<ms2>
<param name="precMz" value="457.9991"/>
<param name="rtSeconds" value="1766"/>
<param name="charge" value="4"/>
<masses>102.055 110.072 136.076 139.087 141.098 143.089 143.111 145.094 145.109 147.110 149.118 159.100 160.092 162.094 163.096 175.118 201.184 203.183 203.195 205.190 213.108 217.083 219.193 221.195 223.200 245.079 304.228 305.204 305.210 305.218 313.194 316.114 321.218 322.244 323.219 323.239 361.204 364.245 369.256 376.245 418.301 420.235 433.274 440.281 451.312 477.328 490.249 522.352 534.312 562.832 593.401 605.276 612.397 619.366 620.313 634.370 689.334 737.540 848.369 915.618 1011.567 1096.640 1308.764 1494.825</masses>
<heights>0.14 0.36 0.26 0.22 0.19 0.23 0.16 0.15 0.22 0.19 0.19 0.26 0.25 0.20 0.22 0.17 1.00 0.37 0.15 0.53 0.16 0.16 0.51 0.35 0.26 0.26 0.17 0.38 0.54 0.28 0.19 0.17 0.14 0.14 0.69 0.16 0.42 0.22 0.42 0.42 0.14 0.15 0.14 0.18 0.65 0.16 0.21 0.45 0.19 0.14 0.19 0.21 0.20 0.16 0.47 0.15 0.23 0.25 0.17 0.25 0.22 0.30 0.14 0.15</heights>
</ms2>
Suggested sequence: [+304.2054]-K[+304.2054]LMNEDEWR (confidence 90%)
Mods: an iTRAQ 8-plex tag on the N-terminus and an iTRAQ 8-plex tag on K1
Theoretical neutral mass: 1827.9763 Da
Share of listed intensity explained: 12%
Cleavages seen: 6 of 8
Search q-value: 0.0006
Stretches of unproven order: L2-M3, N4-E5
Explained peaks: {"y1": 175.12, "y2": 361.20, "y3": 490.25, "y4": 605.28, "y6": 848.37, "b1++": 369.26, "E immonium": 102.06, "whole tag": 305.22}

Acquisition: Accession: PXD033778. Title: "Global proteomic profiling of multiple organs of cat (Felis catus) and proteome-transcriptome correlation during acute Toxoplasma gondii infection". organism=Felis catus. The sample: time: 7 days post-infection. Peptides were produced with trypsin as the protease. Analysis was carried out on TripleTOF 5600.